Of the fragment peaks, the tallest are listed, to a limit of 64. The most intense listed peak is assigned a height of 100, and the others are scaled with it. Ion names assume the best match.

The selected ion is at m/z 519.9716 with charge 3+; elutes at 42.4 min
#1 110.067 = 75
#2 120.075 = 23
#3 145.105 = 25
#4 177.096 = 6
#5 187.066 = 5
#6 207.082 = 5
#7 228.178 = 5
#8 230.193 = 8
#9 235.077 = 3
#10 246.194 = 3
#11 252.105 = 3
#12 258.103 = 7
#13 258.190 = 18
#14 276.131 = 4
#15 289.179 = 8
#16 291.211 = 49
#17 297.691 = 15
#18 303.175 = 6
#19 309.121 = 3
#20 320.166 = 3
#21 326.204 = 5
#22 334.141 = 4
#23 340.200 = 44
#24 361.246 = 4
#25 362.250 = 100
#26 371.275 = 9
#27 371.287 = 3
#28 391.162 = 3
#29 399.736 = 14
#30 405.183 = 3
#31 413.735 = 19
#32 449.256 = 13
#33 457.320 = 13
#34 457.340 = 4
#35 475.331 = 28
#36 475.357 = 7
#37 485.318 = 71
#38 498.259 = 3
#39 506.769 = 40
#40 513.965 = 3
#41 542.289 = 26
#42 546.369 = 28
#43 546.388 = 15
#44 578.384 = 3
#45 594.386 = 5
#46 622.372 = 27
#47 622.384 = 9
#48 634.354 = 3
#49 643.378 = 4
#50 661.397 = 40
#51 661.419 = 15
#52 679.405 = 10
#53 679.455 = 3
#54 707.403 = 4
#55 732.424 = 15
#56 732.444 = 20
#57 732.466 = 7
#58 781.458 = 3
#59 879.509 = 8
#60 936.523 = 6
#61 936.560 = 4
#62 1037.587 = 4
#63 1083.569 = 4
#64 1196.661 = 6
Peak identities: [(291.21, "y(1)+ +K[iTRAQ4plex]"), (362.25, "y(2)+ +A"), (475.33, "y(3)+ +I"), (546.37, "y(4)+ +A"), (661.40, "y(5)+ +D"), (732.44, "y(6)+ +A"), (879.51, "y(7)+ +F"), (936.52, "y(8)+ +G"), (258.19, "b(1)+ +[iTRAQ4plex]-L"), (371.28, "b(2)+ +L"), (485.32, "b(3)+ +N"), (622.38, "b(4)+ +H"), (679.41, "b(5)+ +G"), (340.20, "b(5)++"), (413.74, "b(6)++ +F"), (449.26, "b(7)++ +A"), (506.77, "b(8)++ +D"), (1083.57, "b(9)+ +A"), (542.29, "b(9)++"), (1196.66, "b(10)+ +I"), (634.35, "b(11)++ +A"), (643.38, "y(5)-H2O+"), (303.18, "b(4)-NH3++"), (498.26, "b(8)-NH3++"), (457.32, "a(3)+"), (594.39, "a(4)+"), (513.97, "prec-H2O+++"), (252.11, "NH internal"), (276.13, "GFA internal"), (334.14, "FAD internal"), (391.16, "GFAD internal")]
Leading candidate: [iTRAQ4plex]-LLNHGFADAIAK[iTRAQ4plex] (0.99)
Error: +0.7 ppm; Cleavages seen: 11 of 11; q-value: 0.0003; Neutral mass: 1556.893 Da; Residues whose order the peaks leave open: none

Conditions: Sample from Arabidopsis thaliana. The study searched for proteins downstream of the ubiquitin-conjugating enzyme PHO2 in Arabidopsis roots. It used iTRAQ-labelled quantitative membrane proteomics, comparing wild type and the pho2 mutant under two phosphate growth conditions, with SCX-fractionated replicate sets. Root membrane proteins were digested with trypsin, labelled with iTRAQ 4-plex and fractionated by SCX. LC-MS/MS ran on a Waters Q-TOF Premier (replicate 1) or an AB SCIEX TripleTOF 5600 (replicates 2 and 3). Sample details: material: root; fraction: SCX fraction 48. The digest was prepared with trypsin. What were the spectra measured on? TripleTOF 5600.